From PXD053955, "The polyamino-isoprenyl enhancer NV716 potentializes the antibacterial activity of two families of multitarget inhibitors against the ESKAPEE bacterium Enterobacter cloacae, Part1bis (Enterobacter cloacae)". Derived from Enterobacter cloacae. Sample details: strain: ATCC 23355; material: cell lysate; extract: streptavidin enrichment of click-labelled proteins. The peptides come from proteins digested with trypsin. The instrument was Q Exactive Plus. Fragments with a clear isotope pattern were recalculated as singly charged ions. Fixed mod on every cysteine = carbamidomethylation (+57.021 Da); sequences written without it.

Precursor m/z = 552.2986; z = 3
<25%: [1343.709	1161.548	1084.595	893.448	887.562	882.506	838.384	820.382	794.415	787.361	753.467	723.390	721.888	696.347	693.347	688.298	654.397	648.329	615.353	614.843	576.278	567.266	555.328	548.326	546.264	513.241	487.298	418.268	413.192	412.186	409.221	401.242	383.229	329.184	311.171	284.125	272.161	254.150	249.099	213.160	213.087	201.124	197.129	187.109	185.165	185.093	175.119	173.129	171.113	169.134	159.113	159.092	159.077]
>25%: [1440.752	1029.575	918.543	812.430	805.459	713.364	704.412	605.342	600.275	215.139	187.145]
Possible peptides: {"TLPDAQFEVVHSLAK": "99%"}
Monoisotopic mass: 1653.8726 Da
Precursor error: +0.8 ppm
Intensity explained: 39%
Neutral mass: 1653.874 Da
Order not shown by the fragments: T1-L2, A5-Q6, S12-K15
Peaks accounted for: a2 = 187.145; y13 = 1440.752; b2 = 215.139; y9 = 1029.575; y8 = 882.506; y6 = 654.397; y5 = 555.328; y12 = 1343.709; b2-18 = 197.129; y11^2+ = 614.843; int PDA = 284.125; int PDAQ = 412.186; y2-17 = 201.124; y4 = 418.268; int SLA-18 = 254.150; int SLA = 272.161; int HSLA = 409.221; y4-17 = 401.242; int PDAQFE = 688.298; y7 = 753.467